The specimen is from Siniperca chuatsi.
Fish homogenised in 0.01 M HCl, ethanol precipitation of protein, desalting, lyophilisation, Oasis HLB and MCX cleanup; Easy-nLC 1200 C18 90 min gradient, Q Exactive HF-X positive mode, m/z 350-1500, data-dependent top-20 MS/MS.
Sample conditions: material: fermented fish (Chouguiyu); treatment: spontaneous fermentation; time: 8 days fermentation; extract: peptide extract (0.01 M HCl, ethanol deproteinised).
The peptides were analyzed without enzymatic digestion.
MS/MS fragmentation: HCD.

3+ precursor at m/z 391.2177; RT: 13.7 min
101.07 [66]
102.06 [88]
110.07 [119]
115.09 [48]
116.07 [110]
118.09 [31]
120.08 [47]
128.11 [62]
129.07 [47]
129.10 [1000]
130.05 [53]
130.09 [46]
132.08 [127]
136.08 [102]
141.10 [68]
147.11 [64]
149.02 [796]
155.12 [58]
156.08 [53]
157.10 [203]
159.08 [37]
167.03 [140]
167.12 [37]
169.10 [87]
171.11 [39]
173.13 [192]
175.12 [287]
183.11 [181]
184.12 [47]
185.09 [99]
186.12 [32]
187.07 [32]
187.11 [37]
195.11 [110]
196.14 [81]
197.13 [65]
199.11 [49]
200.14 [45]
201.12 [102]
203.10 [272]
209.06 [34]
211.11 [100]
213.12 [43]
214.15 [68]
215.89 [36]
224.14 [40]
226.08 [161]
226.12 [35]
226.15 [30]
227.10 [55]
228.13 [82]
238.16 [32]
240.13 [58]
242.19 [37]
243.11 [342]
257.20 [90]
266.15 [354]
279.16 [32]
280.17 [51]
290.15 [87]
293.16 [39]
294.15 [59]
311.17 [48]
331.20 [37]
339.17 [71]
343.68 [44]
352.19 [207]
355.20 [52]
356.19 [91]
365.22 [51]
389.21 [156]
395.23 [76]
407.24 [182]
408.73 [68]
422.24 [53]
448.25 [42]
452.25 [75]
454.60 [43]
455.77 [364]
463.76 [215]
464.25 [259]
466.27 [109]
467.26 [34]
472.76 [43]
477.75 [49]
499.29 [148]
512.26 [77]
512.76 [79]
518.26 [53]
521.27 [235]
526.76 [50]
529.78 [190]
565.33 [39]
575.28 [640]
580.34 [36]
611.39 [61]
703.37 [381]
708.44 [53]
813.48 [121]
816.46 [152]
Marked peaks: 175.12 is y1; 290.15 is y2; 389.21 is y3; 195.11 is y3^2+; 518.26 is y4; 575.28 is y5; 703.37 is y6; 352.19 is y6^2+; 816.46 is y7; 408.73 is y7^2+; 472.76 is y8^2+; 529.78 is y9^2+; 228.13 is b2; 356.19 is b3; 343.68 is y6-NH3^2+; 463.76 is y8-H2O^2+; 464.25 is y8-NH3^2+; 521.27 is y9-NH3^2+; 211.11 is b2-NH3; 339.17 is b3-NH3; 452.25 is b4-NH3; 200.14 is a2; 101.07 is Q immonium; 102.06 is E immonium
Peptide call: LNQIKGEVDR
Conf.: 90%
PTMs: none
Monoisotopic mass: 1170.6357 Da
Precursor mass error: -3.8 ppm
Bond coverage: 9 of 9
Neutral mass: 1170.631 Da